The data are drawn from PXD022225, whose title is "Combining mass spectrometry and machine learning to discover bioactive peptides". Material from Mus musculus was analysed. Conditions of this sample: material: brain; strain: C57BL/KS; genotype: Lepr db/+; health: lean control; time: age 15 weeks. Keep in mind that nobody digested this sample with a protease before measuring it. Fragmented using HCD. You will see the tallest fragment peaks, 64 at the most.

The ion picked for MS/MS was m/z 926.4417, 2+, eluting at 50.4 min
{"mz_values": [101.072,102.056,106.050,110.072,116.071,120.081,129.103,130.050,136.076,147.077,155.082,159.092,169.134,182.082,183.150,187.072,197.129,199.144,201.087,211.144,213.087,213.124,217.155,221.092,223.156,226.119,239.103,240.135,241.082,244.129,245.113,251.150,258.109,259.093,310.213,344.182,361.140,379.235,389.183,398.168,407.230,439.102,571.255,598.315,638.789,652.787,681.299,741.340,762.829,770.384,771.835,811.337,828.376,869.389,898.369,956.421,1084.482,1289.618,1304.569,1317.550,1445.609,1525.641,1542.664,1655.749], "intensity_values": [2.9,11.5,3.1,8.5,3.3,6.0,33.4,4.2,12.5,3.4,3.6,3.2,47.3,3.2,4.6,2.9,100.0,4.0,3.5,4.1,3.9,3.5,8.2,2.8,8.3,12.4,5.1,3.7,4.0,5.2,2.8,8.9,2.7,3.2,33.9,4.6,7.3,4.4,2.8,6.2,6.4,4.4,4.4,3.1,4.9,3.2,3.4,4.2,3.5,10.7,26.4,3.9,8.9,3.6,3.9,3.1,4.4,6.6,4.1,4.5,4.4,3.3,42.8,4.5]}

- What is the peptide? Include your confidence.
  1. PVLPGAYQQSHSQGYGY, 98%

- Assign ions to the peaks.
  immonium Q = 101.072, immonium H = 110.072, immonium Y = 136.076, int(PG) = 155.082, a2 = 169.134, y1 = 182.082, int(LP-CO) = 183.150, b2 = 197.129, int(LP) = 211.144, y2-H2O = 221.092, int(PGA) = 226.119, y2 = 239.103, b3 = 310.213, int(PGAY) = 389.183, y14-H2O²⁺ = 762.829, y14²⁺ = 771.835, y7 = 811.337, y15²⁺ = 828.376, y8 = 898.369, y11 = 1317.550, y13 = 1445.609, y14-NH3 = 1525.641, y14 = 1542.664, y15 = 1655.749

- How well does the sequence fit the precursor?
  Calculation gives m/z 926.4367, hence an error of +5.4 ppm.